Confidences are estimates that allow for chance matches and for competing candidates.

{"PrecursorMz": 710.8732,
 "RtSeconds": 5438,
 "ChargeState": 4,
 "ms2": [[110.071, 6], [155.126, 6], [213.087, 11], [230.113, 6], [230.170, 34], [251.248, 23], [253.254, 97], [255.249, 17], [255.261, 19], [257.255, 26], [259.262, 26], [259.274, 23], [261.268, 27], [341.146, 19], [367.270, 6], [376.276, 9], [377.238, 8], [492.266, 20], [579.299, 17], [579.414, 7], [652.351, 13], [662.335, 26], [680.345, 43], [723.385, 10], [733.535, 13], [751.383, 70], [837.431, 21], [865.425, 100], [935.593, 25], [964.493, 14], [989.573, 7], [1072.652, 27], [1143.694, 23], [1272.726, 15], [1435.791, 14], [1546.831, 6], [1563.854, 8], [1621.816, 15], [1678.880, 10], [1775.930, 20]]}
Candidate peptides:
  [+229.1629]-FDSTANVTPDQYEAHSDK[+229.1629]K[+229.1629] - very strong
Mods: a TMT 6/10/11-plex tag on the N-terminus, a TMT 6/10/11-plex tag on K18 and a TMT 6/10/11-plex tag on K19; Precursor error: +1.4 ppm; Intensity explained: 66%; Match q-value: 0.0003; Protein match: Isoleucine--tRNA ligase, cytoplasmic (MGAL_10B019699, A0A8B6DZ60); Position in protein: 950-968; Species: Mytilus galloprovincialis; Observed mass: 2839.464 Da; Order not shown by the fragments: S16-D17
Annotation: 865.425 [b6] | 751.383 [b5] | 680.345 [b4] | 230.170 [cleaved tag] | 1072.652 [y5] | 662.335 [b4-H2O] | 935.593 [y4] | 1143.694 [y6] | 837.431 [a6] | 1775.930 [y11] | 492.266 [b2] | 341.146 [int PDQ] | 579.299 [b3] | 1272.726 [y7] | 964.493 [b7] | 1435.791 [y8] | 733.535 [y2] | 652.351 [a4] | 213.087 [int PD] | 723.385 [a5] | 1678.880 [y10] | 376.276 [y1] | 377.238 [b1] | 1563.854 [y9] | 367.270 [y2^2] | 110.071 [imm(H)] | 1546.831 [y9-NH3]

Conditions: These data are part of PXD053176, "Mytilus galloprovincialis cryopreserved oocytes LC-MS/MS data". Organism(s): Mytilus galloprovincialis. Recorded for this sample: material: oocytes; multiplexed conditions: seawater control, DMSO 1.5 M, ethylene glycol 1.5 M, each cryoprotectant with flash freezing or monitored slow freezing; fraction: 4. The enzyme used for digestion was trypsin. MS/MS acquired on LTQ Orbitrap Elite.